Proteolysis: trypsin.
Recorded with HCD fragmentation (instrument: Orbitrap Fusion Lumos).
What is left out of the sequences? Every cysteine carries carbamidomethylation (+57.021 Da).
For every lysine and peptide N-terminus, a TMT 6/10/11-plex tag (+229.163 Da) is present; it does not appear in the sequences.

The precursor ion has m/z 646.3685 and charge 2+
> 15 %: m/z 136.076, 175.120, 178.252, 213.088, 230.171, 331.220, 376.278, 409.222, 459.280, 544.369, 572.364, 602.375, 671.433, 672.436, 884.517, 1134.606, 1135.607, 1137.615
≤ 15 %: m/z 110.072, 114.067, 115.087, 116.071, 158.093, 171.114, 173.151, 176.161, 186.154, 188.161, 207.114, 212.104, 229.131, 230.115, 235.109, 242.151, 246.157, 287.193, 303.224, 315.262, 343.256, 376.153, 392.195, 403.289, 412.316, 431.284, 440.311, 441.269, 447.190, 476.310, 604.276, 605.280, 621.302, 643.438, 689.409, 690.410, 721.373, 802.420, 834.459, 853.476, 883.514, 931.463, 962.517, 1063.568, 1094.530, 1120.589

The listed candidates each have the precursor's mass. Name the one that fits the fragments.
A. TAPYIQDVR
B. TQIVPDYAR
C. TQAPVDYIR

Candidate B. Compare the matched b and y ions: 2 for A, 9 for B and 3 for C.

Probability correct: 99%
Annotation: 175.120 -> y1; 246.157 -> y2; 409.222 -> y3; 621.302 -> y5; 331.220 -> b1; 459.280 -> b2; 572.364 -> b3; 671.433 -> b4; 883.514 -> b6; 158.093 -> y1-NH3; 229.131 -> y2-NH3; 392.195 -> y3-NH3; 604.276 -> y5-NH3; 441.269 -> b2-H2O; 303.224 -> a1; 431.284 -> a2; 544.369 -> a3; 643.438 -> a4; 207.114 -> int(YA-CO); 213.088 -> int(PD); 235.109 -> int(YA); 242.151 -> int(QI); 376.153 -> int(PDY); 447.190 -> int(PDYA); 136.076 -> Imm-Y; 230.171 -> whole tag